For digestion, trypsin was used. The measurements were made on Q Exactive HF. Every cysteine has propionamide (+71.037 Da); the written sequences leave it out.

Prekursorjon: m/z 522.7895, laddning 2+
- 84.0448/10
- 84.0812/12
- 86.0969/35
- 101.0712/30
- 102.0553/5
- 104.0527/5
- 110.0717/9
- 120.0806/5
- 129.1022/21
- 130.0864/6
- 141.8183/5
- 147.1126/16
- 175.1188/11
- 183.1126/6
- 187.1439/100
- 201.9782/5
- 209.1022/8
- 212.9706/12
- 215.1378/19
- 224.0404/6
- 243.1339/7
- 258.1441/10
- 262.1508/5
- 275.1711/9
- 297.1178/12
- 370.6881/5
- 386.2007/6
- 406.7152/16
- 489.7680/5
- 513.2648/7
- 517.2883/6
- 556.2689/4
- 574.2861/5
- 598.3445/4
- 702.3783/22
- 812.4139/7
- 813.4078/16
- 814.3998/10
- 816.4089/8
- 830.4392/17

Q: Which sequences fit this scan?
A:
1) TLQGQLEQK | 99%

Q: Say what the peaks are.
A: 84.04 [imm E-H2O] | 84.08 [imm K-NH3] | 86.10 [imm L/I] | 101.07 [imm Q] | 102.06 [imm E] | 129.10 [y1-H2O] | 130.09 [y1-NH3] | 147.11 [y1] | 187.14 [a2] | 215.14 [b2] | 243.13 [internal-LE] | 258.14 [y2-NH3] | 275.17 [y2] | 386.20 [y3-H2O] | 406.72 [y7-H2O^2] | 517.29 [y4] | 702.38 [y6] | 812.41 [y7-H2O] | 813.41 [y7-NH3] | 830.44 [y7]

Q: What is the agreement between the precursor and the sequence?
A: m/z calculated: 522.7878. Resulting error: +3.2 ppm.

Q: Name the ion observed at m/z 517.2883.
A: Identity of m/z 517.2883: y4 - the last 4 residues (LEQK), charge 1+.